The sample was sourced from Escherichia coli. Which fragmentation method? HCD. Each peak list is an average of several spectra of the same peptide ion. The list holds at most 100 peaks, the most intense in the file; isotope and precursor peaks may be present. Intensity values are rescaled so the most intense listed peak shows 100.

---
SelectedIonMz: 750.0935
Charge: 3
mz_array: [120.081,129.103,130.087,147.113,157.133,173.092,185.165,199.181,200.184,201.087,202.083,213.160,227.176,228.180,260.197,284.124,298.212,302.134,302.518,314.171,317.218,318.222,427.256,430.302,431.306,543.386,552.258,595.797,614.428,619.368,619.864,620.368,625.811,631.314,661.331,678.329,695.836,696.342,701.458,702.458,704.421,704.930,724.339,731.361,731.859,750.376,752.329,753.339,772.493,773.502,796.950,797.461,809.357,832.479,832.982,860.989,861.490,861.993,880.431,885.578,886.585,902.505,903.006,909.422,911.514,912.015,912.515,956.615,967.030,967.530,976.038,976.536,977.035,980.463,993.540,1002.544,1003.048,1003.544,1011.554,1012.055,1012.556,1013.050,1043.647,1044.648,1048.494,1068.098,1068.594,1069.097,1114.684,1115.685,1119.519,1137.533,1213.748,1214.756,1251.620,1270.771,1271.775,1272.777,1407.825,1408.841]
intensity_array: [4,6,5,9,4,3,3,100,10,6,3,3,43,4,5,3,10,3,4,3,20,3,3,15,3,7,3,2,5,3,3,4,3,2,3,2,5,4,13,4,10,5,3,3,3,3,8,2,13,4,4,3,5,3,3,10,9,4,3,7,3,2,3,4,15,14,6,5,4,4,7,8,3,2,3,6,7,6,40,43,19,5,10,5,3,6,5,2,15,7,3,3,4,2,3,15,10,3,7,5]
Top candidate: IIAETGAGQHGVASALASALLGLK (0.99)
Elemental formula: C99H170N28O31
Calculated mass: 2247.2587 Da
Share of listed intensity explained: 85%
Cleavages seen: 21 of 23
Taxon: Escherichia coli
Interpreted peaks:
y1	147.11
y2	260.20
y3	317.22
y4	430.30
y5	543.39
y6	614.43
y7	701.46
y8	772.49
y9	885.58
y10	956.62
y11	1043.65
y12	1114.68
y13	1213.75
y14	1270.77
y15	1407.83
y15^2+	704.42
y18^2+	832.48
y19^2+	860.99
y20^2+	911.51
y21^2+	976.04
y22^2+	1011.55
y23^2+	1068.10
b2	227.18
b3	298.21
b4	427.26
y1-H2O	129.10
y1-NH3	130.09
y20-H2O^2+	902.51
y21-H2O^2+	967.03
y22-H2O^2+	1002.54
a2	199.18
int AE-CO	173.09
int AE	201.09
int AET-H2O	284.12
int AET	302.13
int IAE	314.17
a2 M+1	200.18
b2 M+1	228.18
y3 M+1	318.22
y4 M+1	431.31
y7 M+1	702.46
y15^2+ M+1	704.93
y8 M+1	773.50
y18^2+ M+1	832.98
y19^2+ M+1	861.49
y19^2+ M+2	861.99
y9 M+1	886.59
y20-H2O^2+ M+1	903.01
y20^2+ M+1	912.02
y20^2+ M+2	912.52
y21-H2O^2+ M+1	967.53
y21^2+ M+1	976.54
y21^2+ M+2	977.04
y22-H2O^2+ M+1	1003.05
y22-H2O^2+ M+2	1003.54
y22^2+ M+1	1012.06
y22^2+ M+2	1012.56
y22^2+ M+3	1013.05
y11 M+1	1044.65
y23^2+ M+1	1068.59
y23^2+ M+2	1069.10
y12 M+1	1115.69
y13 M+1	1214.76
y14 M+1	1271.78
y14 M+2	1272.78
y15 M+1	1408.84